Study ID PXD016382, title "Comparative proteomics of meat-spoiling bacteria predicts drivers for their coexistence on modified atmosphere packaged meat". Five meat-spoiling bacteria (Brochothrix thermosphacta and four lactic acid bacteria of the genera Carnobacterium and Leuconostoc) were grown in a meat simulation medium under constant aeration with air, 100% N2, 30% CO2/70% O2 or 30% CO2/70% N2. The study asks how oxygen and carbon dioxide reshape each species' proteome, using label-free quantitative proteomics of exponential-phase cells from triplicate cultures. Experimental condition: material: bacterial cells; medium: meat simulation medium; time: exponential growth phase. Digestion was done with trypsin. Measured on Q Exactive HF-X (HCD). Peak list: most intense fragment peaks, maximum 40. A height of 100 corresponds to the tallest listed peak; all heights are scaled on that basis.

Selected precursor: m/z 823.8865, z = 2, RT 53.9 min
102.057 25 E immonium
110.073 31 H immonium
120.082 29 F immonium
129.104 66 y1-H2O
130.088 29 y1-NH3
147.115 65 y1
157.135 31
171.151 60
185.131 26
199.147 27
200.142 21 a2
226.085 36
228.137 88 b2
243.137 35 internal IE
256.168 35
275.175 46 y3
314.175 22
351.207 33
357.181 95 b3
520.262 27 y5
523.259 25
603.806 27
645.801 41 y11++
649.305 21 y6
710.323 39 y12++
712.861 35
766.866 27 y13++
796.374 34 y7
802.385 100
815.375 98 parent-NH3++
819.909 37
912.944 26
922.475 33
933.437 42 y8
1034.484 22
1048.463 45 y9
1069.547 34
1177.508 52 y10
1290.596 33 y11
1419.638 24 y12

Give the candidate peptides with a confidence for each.
[Carbamyl]-AIELEDHFENMGAK
Probability: 85%
Alternatives: none of these, 15%

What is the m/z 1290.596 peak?
The peak at m/z 1290.596 belongs to y11, i.e. the last 11 residues (LEDHFENMGAK), charge 1+.